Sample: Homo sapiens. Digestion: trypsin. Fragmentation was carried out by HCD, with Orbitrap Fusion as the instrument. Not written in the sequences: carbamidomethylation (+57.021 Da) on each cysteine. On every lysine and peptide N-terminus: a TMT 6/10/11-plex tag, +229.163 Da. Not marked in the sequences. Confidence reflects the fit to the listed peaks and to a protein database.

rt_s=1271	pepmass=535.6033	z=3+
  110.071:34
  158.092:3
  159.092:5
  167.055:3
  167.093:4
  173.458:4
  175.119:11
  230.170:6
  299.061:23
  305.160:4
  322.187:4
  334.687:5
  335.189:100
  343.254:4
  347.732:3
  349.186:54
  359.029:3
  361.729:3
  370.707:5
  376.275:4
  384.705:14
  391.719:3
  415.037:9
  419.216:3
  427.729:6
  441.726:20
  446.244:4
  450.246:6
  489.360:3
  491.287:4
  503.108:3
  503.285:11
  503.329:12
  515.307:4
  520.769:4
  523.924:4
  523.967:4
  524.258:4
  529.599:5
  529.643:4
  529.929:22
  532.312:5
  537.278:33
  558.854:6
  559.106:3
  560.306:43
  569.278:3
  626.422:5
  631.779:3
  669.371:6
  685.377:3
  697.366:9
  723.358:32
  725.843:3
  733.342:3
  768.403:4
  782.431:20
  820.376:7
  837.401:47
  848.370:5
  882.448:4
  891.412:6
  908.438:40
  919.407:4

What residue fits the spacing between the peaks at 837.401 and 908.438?
The step is 71.037; alanine (A) has residue mass 71.037 and matches it.

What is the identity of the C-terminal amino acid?
Residue: arginine (R).

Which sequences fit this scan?
LCGHANWSQFR (confident, 99%)

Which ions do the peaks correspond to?
175.119 y1, 322.187 y2, 450.246 y3, 537.278 y4, 723.358 y5, 837.401 y6, 908.438 y7, 631.779 y10++, 343.254 b1, 503.285 b2, 560.306 b3, 697.366 b4, 349.186 b4++, 768.403 b5, 384.705 b5++, 882.448 b6, 441.726 b6++, 158.092 y1-NH3, 305.160 y2-NH3, 820.376 y6-NH3, 891.412 y7-NH3, 569.278 b8-H2O++, 532.312 a3, 669.371 a4, 529.599 p-H2O+++, 529.929 p-NH3+++, 110.071 H immonium, 159.092 W immonium, 230.170 intact tag

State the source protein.
Insulin-like peptide INSL6 (INSL6, Q9Y581), residues 44 to 54.

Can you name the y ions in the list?
y1, y2, y3, y4, y5, y6, y7 and y10.